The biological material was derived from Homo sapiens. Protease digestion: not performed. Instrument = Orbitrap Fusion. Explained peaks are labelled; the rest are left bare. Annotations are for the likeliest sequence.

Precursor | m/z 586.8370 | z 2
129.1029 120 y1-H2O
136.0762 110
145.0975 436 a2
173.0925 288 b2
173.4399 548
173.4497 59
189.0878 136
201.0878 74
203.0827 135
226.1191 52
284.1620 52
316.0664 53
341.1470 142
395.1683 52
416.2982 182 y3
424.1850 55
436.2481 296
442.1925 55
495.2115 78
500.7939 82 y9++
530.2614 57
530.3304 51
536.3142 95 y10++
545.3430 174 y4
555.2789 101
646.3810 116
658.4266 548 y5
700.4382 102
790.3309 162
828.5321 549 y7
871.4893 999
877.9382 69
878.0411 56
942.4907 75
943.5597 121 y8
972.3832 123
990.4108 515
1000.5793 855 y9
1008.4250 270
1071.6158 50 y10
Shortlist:
- TAGDGLIELRK | near certain
PTMs: none | Elemental formula: C50H89N15O17 | Calculated monoisotopic mass: 1171.6561 Da | Precursor mass error: +2.9 ppm | Share of listed intensity explained: 43% | Protein: Prohibitin 1 (PHB1, P35232) | Residues: 230-240 | Taxon: Homo sapiens